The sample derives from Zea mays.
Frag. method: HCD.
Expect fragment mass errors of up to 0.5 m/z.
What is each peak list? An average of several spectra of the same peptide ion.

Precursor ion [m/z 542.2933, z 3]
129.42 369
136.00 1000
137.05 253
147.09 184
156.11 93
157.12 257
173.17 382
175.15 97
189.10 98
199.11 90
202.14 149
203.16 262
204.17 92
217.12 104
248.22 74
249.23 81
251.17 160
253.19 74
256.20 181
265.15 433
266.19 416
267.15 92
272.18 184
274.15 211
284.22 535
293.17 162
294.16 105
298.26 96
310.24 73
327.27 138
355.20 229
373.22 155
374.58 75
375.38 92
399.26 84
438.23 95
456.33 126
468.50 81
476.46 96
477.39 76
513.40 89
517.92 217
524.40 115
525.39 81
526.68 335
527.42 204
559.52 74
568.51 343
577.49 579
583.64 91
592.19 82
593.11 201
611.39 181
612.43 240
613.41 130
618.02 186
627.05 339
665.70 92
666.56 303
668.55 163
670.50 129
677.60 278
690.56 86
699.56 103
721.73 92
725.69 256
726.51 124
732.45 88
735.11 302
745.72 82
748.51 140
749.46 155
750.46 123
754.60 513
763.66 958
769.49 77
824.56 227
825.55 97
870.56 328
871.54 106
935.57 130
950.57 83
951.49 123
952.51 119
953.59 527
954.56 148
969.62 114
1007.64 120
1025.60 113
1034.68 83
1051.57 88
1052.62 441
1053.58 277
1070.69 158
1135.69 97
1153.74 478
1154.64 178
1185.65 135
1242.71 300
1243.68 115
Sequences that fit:
  VGDTVTVEVLRGDHK (very high)
Theoretical neutral mass: 1623.8580 Da
Annotation: 147.09 = y1 | 157.12 = b2 | 272.18 = b3 | 284.22 = y2 | 355.20 = b4-H2O | 373.22 = b4 | 399.26 = y3 | 438.23 = y4-H2O | 456.33 = y4 | 526.68 = y9(2+) | 577.49 = y10(2+) | 612.43 = y5 | 627.05 = y11(2+) | 677.60 = y12(2+) | 735.11 = y13(2+) | 763.66 = y14(2+) | 824.56 = y7 | 825.55 = y7 13C | 953.59 = y8 | 954.56 = y8 13C | 1052.62 = y9 | 1053.58 = y9 13C | 1153.74 = y10 | 1154.64 = y10 13C